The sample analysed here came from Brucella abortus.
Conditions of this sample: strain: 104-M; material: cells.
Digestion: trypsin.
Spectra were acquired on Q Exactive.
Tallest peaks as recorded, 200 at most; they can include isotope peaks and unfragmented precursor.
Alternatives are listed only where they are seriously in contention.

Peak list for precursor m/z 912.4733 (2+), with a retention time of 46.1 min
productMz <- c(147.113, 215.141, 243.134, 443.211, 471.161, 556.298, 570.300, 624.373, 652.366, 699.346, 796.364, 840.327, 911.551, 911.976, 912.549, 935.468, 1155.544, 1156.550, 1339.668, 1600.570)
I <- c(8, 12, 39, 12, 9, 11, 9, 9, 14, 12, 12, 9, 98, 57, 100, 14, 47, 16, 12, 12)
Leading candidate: LEIEALGYHVETHGQK
ID confidence: 99%
Modified residues: none; Chemical formula: C81H126N22O26; Matched intensity: 38%; Cleavages seen: 8 of 15; Species: Brucella abortus
Fragment annotation:
y1 147.113
a2 215.141
b2 243.134
int. EIEA 443.211
b5 556.298
y5 570.300
y6 699.346
y8 935.468
y10 1155.544
y10 13C 1156.550
y12 1339.668